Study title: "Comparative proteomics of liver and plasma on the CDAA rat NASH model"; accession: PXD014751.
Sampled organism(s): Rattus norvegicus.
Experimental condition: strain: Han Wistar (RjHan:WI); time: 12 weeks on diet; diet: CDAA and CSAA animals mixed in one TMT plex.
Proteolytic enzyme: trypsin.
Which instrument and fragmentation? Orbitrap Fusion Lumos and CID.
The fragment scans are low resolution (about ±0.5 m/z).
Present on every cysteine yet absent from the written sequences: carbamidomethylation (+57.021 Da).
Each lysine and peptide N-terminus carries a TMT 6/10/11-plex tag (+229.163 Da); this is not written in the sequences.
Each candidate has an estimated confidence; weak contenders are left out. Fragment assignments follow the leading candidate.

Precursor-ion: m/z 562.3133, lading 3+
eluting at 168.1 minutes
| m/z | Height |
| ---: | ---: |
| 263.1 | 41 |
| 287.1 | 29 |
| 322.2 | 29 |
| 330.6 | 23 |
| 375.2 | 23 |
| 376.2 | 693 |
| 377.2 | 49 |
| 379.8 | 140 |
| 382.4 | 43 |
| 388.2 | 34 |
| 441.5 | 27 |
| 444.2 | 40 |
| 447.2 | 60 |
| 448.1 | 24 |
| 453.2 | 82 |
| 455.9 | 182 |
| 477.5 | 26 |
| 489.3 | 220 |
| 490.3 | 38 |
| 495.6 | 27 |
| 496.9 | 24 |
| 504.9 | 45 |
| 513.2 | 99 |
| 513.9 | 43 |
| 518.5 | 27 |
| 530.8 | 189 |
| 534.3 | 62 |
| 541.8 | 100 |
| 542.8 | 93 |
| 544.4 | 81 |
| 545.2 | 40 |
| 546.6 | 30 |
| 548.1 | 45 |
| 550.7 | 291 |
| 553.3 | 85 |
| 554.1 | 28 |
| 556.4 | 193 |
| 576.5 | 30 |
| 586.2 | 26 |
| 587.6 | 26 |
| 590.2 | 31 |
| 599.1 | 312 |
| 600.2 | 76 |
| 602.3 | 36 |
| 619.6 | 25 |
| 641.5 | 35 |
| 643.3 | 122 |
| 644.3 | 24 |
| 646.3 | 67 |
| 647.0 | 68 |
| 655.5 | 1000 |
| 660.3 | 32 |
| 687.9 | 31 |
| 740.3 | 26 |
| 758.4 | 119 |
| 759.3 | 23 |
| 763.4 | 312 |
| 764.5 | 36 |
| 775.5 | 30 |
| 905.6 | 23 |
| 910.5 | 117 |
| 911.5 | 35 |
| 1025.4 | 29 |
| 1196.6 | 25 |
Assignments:
376.2  y1
489.3  y2
775.5  y5
388.2  y5^2+
763.4  b4
910.5  b5
455.9  b5^2+
1025.4  b6
513.2  b6^2+
541.8  b7^2+
599.1  b8^2+
655.5  b9^2+
643.3  y4-NH3
758.4  y5-NH3
556.4  parent-H2O^3+
377.2  y1 isotope
490.3  y2 isotope
644.3  y4-NH3 isotope
759.3  y5-NH3 isotope
764.5  b4 isotope
911.5  b5 isotope
Best hit: LQEYFDGNLK
Confidence in the match: secure, 99%
PTMs: only the fixed ones | Elemental formula: C72[13C]8H123N15[15N]2O22 | Mass error: -3.4 ppm | Matched intensity: 63% | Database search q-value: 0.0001 | Observed mass: 1683.918 Da | Specificity: one end was not made by the enzyme | Order not shown by the fragments: L1-Y4